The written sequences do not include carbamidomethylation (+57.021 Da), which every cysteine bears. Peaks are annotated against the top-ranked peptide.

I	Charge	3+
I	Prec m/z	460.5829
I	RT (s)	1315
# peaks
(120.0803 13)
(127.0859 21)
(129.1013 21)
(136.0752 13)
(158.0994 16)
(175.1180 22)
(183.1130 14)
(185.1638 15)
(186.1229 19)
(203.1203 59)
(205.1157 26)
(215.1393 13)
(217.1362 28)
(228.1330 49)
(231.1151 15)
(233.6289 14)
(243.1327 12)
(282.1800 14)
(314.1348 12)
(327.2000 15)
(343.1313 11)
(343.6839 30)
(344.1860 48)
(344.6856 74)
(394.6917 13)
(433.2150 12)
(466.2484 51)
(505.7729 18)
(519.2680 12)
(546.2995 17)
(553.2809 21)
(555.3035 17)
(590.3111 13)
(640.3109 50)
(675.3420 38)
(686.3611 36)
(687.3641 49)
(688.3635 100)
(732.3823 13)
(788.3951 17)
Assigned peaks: y1 at 175.12, b2 at 228.13, y4²⁺ at 233.63, b3 at 327.20, y4 at 466.25, y5 at 553.28, y6 at 640.31
Sequence: LNVLEK[Carbamyl]SSPGHR [85%]
Modified residues: carbamylation on K6
Elemental formula: C58H98N20O19
Error: -3.5 ppm
Bond coverage: 6 of 11
Precursor neutral mass: 1378.727 Da

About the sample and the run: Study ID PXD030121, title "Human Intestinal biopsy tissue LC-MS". Sample: Homo sapiens. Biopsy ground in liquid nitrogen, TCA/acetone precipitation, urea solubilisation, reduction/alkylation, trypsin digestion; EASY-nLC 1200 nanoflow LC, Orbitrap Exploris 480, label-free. Recorded for this sample: material: colon biopsy tissue; clinical group: severe ulcerative colitis; treatment: none (no infliximab history). The proteins underwent trypsin digestion. How were the spectra acquired? On Orbitrap Exploris 480, using HCD.